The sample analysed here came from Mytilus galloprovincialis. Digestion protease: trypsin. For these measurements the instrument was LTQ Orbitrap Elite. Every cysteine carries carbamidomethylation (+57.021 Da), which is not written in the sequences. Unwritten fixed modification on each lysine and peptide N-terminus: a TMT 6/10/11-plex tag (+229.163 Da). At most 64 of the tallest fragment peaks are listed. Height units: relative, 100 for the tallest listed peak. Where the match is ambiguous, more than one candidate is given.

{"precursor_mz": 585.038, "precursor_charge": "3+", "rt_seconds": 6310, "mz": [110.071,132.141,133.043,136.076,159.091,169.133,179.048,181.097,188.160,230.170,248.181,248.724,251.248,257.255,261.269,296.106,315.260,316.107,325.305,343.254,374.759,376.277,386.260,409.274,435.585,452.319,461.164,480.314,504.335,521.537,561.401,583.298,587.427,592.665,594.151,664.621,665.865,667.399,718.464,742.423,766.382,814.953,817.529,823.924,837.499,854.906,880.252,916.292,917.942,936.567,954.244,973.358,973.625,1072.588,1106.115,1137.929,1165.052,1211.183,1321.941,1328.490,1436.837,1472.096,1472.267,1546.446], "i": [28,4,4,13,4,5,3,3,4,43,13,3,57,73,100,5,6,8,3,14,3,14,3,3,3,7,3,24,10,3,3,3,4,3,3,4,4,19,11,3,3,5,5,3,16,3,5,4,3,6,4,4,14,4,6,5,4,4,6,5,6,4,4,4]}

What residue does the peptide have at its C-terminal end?
Lysine, K.

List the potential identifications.
- KMVVGIYQK (0.99)

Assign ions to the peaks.
376.277: y1, 504.335: y2, 667.399: y3, 837.499: y5, 936.567: y6, 587.427: b1, 718.464: b2, 817.529: b3, 409.274: b3++, 973.625: b5, 136.076: Y immonium, 230.170: tag ion

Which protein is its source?
NAD(P)H oxidase (H2O2-forming) (MGAL_10B003361, A0A8B6EV54), residues 291 to 299.